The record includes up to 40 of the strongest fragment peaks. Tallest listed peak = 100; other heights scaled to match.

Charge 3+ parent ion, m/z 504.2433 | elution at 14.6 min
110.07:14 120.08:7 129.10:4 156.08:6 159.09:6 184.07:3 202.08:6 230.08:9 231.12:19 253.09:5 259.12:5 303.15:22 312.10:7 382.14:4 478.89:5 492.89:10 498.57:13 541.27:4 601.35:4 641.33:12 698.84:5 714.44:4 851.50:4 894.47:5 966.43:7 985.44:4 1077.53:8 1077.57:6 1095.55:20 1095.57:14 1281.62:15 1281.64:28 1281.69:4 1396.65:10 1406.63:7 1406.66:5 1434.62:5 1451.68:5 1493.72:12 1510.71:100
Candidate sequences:
1. NDWEDHLAVKHF: 0.99
Modified residues: none
Theoretical neutral mass: 1509.7001 Da
Intensity explained: 63%
Backbone bonds with an ion: 7 of 11
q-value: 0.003
Neutral mass: 1509.708 Da
Identified fragments:
110.07 14 imm. H
120.08 7 imm. F
129.10 4 unassigned
156.08 6 unassigned
159.09 6 imm. W
184.07 3 unassigned
202.08 6 a2
230.08 9 b2
231.12 19 unassigned
253.09 5 unassigned
259.12 5 unassigned
303.15 22 y2
312.10 7 unassigned
382.14 4 EDH internal
478.89 5 unassigned
492.89 10 unassigned
498.57 13 prec-NH3+++
541.27 4 unassigned
601.35 4 y5
641.33 12 y10++
698.84 5 y11++
714.44 4 y6
851.50 4 y7
894.47 5 unassigned
966.43 7 unassigned
985.44 4 unassigned
1077.53 8 unassigned
1077.57 6 y9-H2O
1095.55 20 y9
1095.57 14 unassigned
1281.62 15 unassigned
1281.64 28 y10
1281.69 4 unassigned
1396.65 10 y11
1406.63 7 unassigned
1406.66 5 unassigned
1434.62 5 unassigned
1451.68 5 unassigned
1493.72 12 unassigned
1510.71 100 prec

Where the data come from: The sample comes from Homo sapiens. The peptides were measured without protease digestion. The data come from TripleTOF 5600.